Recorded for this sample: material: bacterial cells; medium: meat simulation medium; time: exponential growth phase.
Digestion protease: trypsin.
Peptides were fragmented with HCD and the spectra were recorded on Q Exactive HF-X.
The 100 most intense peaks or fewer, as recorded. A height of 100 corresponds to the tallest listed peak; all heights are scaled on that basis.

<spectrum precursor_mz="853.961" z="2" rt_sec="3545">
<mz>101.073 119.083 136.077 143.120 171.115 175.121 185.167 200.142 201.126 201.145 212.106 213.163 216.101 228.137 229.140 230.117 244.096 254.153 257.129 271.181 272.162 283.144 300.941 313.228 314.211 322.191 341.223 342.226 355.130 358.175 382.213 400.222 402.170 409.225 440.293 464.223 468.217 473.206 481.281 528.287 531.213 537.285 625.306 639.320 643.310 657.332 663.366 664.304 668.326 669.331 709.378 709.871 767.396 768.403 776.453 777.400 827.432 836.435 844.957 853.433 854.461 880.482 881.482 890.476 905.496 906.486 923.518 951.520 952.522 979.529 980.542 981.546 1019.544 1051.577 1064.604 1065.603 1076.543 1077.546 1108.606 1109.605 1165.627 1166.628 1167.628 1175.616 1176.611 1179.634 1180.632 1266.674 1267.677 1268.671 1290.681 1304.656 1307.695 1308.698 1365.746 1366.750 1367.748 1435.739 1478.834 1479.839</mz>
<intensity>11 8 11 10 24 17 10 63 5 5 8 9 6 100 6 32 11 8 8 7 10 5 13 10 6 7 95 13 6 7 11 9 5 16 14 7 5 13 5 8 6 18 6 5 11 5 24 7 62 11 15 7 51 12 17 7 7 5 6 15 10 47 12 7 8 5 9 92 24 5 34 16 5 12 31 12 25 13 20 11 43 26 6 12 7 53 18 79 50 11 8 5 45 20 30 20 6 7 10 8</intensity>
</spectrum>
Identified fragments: 101.073 immonium Q; 143.120 a2; 171.115 b2; 175.121 y1; 254.153 b3-H2O; 272.162 b3; 322.191 y2; 358.175 int. TQQ; 382.213 b4-H2O; 400.222 b4; 409.225 y3; 473.206 int. TQQD; 528.287 b5; 537.285 y4; 625.306 b6-H2O; 643.310 b6; 668.326 y5; 669.331 y5 isotope; 709.378 y12-H2O 2+; 709.871 y12-NH3 2+; 767.396 y6; 768.403 y6 isotope; 827.432 b8; 844.957 prec-H2O 2+; 880.482 y7; 881.482 y7 isotope; 951.520 y8; 952.522 y8 isotope; 1064.604 y9; 1065.603 y9 isotope; 1179.634 y10; 1180.632 y10 isotope; 1290.681 y11-NH3; 1307.695 y11; 1308.698 y11 isotope; 1435.739 y12
Rank 1: VATQQDIALVMQSFR
Est. probability: 99%
Next best: none close
Mods: none
Formula: C74H123N21O23S
Calculated monoisotopic mass: 1705.8821 Da
Share of listed intensity explained: 41%
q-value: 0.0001
Neutral mass: 1705.907 Da
Residues whose order the peaks leave open: V1-A2